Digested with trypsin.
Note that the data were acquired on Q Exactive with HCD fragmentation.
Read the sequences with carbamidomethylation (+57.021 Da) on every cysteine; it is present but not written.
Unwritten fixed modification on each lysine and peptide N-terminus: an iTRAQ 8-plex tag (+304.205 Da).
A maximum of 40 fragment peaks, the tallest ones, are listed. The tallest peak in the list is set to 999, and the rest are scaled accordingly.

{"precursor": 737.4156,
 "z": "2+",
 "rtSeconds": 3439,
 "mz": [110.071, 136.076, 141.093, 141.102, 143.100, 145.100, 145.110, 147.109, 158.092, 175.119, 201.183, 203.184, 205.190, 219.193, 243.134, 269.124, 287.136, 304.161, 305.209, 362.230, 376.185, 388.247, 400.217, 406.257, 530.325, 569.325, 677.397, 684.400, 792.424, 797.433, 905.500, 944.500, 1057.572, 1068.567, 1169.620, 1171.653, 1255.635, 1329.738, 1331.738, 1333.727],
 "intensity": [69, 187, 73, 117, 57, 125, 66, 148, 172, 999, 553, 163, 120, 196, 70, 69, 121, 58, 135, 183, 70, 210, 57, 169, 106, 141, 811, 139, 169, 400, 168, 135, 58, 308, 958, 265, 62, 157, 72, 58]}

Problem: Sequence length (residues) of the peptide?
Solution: 9 residues long.

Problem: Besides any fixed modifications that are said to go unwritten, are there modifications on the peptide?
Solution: Negative.

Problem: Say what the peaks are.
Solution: {"136.076": "immonium Y", "158.092": "y1-NH3", "175.119": "y1", "243.134": "int. LE", "287.136": "y2-NH3", "304.161": "y2", "376.185": "int. LDF", "400.217": "y3-NH3", "406.257": "b1", "530.325": "y4", "569.325": "b2", "677.397": "y5", "792.424": "y6", "797.433": "b4", "905.500": "y7", "944.500": "b5", "1057.572": "b6", "1068.567": "y8"}

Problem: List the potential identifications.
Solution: TYLDFLLER - confident, 99%

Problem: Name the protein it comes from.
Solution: HMG box domain-containing protein (PCOR1329_LOCUS71189, A0ABN9X089, Prorocentrum cordatum), residues 66 to 74.

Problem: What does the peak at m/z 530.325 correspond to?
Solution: The peak at m/z 530.325 is assigned to y4, which represents the last 4 residues (LLER), charge 1+.

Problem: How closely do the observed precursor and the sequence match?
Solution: Using the theoretical m/z of 737.4164, one obtains an error of -1.0 ppm.

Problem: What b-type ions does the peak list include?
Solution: b1, b2, b4, b5 and b6.